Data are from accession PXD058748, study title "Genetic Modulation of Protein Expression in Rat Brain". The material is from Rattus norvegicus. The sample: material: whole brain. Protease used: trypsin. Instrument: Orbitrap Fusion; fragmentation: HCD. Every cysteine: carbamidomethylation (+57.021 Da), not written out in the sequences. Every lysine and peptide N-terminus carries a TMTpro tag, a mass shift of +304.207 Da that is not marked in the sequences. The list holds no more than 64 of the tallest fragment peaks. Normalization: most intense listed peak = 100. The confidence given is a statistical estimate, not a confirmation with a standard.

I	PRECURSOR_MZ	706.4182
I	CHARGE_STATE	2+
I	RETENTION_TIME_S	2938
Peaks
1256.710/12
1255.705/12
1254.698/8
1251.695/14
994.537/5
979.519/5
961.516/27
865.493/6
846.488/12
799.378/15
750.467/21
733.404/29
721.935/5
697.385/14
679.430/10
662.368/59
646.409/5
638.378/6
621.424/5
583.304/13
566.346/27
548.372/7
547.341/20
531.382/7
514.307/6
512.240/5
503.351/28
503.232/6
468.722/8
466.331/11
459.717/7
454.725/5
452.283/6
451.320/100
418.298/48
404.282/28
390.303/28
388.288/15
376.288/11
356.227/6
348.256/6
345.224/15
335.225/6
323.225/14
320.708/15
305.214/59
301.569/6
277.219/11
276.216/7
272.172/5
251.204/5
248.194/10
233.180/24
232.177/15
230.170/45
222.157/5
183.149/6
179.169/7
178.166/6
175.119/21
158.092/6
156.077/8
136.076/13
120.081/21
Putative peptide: LEDALDK - confident, 99%
Mods: only the fixed ones
Formula: C50[13C]14H108N10[15N]4O20
Matched intensity: 45%
Cleavages seen: 6 of 6
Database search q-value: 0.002
Order not shown by the fragments: none
Fragment annotation: 305.21 [tag ion], 390.30 [a(1)], 418.30 [b(1)], 451.32 [y(1)], 547.34 [b(2)], 566.35 [y(2)], 662.37 [b(3)], 679.43 [y(3)], 733.40 [b(4)], 750.47 [y(4)], 846.49 [b(5)], 865.49 [y(5)], 961.52 [b(6)], 994.54 [y(6)]